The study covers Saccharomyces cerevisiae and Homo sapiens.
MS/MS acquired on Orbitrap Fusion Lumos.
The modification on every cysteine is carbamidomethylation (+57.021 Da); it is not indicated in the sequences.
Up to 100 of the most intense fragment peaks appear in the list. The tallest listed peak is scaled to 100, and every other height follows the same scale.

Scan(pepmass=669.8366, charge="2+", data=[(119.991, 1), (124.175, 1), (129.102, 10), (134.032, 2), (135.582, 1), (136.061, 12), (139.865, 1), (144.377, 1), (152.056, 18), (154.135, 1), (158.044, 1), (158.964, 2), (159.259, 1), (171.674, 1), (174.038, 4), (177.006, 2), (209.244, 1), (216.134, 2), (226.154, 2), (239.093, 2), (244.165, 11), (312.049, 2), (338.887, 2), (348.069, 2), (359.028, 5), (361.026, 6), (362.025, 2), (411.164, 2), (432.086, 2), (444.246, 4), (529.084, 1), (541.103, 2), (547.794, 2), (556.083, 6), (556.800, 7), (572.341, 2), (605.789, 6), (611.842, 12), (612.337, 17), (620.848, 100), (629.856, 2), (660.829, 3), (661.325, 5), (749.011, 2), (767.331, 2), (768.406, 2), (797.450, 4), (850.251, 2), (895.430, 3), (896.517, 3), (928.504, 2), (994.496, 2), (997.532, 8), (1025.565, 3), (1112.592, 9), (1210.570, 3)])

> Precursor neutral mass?
Taking the proton mass 1.00728 off the m/z and then multiplying by 2 gives 1337.659 Da.

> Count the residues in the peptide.
Residues: 11.

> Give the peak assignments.
129.102,y1-H2O
216.134,b2
226.154,y2-H2O
244.165,y2
411.164,y3
444.246,b4
547.794,b10-H3PO4++
556.800,y10-H3PO4++
572.341,b5
605.789,y10++
620.848,p-H3PO4++
660.829,p-H2O++
661.325,p-NH3++
767.331,y6
797.450,y7-H3PO4
895.430,y7
896.517,y8-H3PO4
928.504,b8
994.496,y8
997.532,b9-H3PO4
1025.565,y9-H3PO4
1112.592,y10-H3PO4
1210.570,y10

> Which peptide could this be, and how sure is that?
KSEVKENLS(ph)PK
Est. probability: 99%

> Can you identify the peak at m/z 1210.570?
What appears at m/z 1210.570 is y10, namely the last 10 residues (SEVKENLSPK), charge 1+.